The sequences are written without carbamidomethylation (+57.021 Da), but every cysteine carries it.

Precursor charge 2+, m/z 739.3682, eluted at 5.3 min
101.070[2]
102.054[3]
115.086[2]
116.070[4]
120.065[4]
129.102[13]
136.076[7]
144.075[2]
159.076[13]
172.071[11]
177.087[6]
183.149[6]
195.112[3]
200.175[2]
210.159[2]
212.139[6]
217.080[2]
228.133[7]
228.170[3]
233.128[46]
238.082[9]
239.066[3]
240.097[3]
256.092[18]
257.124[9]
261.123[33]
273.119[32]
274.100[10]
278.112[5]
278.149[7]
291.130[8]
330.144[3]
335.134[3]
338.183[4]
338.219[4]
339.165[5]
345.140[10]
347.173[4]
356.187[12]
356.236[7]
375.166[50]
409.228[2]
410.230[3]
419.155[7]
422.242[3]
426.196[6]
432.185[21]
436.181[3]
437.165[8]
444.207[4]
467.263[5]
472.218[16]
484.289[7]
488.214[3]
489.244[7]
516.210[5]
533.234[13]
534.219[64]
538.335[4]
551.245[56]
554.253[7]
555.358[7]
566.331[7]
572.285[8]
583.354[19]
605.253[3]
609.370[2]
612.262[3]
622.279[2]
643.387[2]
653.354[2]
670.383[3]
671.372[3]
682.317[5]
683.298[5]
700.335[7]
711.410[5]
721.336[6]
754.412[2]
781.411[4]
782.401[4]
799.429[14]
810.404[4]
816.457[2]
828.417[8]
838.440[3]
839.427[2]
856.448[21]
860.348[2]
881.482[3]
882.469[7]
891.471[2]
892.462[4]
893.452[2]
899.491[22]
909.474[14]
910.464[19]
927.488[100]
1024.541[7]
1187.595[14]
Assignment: KVQQVSEGAPYNGT
Match probability: 0.99
Modified residues: none | Chemical formula: C63H100N18O23 | Error: +0.7 ppm | Explained intensity: 74% | Backbone bonds with an ion: 11 of 13 | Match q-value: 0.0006
Peak annotations: 101.070 (imm. Q), 102.054 (y1-H2O), 120.065 (y1), 136.076 (imm. Y), 144.075 (internal-NG-CO), 159.076 (y2-H2O), 172.071 (internal-NG), 177.087 (y2), 200.175 (a2), 210.159 (b2-H2O), 217.080 (internal-SE), 228.133 (internal-VQ), 228.170 (b2), 233.128 (internal-PY-CO), 257.124 (internal-QQ), 261.123 (internal-PY), 273.119 (y3-H2O), 274.100 (y3-NH3), 278.112 (internal-YN), 291.130 (y3), 335.134 (internal-YNG), 338.219 (b3-H2O), 345.140 (internal-SEGA), 375.166 (internal-PYN), 432.185 (internal-PYNG), 436.181 (y4-H2O), 437.165 (y4-NH3), 444.207 (internal-QVSE), 467.263 (b4-NH3), 484.289 (b4), 533.234 (y5-H2O), 534.219 (y5-NH3), 551.245 (y5), 555.358 (a5), 566.331 (b5-NH3), 583.354 (b5), 605.253 (y6-NH3), 622.279 (y6), 653.354 (b6-NH3), 670.383 (b6), 781.411 (b7-H2O), 782.401 (b7-NH3), 799.429 (b7), 838.440 (b8-H2O), 839.427 (b8-NH3), 856.448 (b8), 899.491 (a9), 909.474 (b9-H2O), 910.464 (b9-NH3), 927.488 (b9), 1024.541 (b10), 1187.595 (b11)

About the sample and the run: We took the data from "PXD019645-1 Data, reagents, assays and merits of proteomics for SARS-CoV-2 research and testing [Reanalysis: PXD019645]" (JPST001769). Proteins were digested with trypsin. Instrument: Orbitrap Fusion Lumos.